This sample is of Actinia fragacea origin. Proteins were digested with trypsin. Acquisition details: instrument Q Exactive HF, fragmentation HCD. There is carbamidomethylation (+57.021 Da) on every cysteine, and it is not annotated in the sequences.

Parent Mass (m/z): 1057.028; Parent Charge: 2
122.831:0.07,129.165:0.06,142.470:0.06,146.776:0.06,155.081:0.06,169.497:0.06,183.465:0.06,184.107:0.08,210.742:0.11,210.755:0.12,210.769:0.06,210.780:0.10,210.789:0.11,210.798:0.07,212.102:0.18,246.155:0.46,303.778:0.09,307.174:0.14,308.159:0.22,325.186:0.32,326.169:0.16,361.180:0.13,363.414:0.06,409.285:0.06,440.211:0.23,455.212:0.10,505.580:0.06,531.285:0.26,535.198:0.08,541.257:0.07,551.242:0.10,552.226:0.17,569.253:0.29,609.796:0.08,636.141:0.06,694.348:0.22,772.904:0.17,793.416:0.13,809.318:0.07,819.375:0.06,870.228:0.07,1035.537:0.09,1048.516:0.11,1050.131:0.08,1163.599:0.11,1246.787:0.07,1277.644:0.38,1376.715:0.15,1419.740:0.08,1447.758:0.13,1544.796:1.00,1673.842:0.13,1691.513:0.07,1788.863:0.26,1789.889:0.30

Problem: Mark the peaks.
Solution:
- 246.155: y2
- 361.180: y3
- 531.285: y5
- 694.348: y6
- 793.416: y7
- 1035.537: y9
- 1163.599: y10
- 1277.644: y11
- 1376.715: y12
- 1447.758: y13
- 1544.796: y14
- 772.904: y14^2+
- 1673.842: y15
- 1788.863: y16
- 212.102: b2
- 325.186: b3
- 440.211: b4
- 569.253: b5
- 307.174: b3-H2O
- 308.159: b3-NH3
- 551.242: b5-H2O
- 552.226: b5-NH3
- 184.107: a2
- 541.257: a5
- 1048.516: precursor-NH3^2+
- 326.169: internal-PID
- 455.212: internal-PIDE

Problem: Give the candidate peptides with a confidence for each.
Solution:
* NPIDEPAVNQELVYAVDAR (prob. 99%)

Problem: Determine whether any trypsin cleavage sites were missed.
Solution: None.

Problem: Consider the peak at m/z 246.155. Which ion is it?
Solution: The ion y2 accounts for m/z 246.155: the last 2 residues (AR), charge 1+.

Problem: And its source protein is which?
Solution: Filamin-A-like (LOC116305872, A0A6P8IWE9, Actinia tenebrosa), residues 1526 to 1544.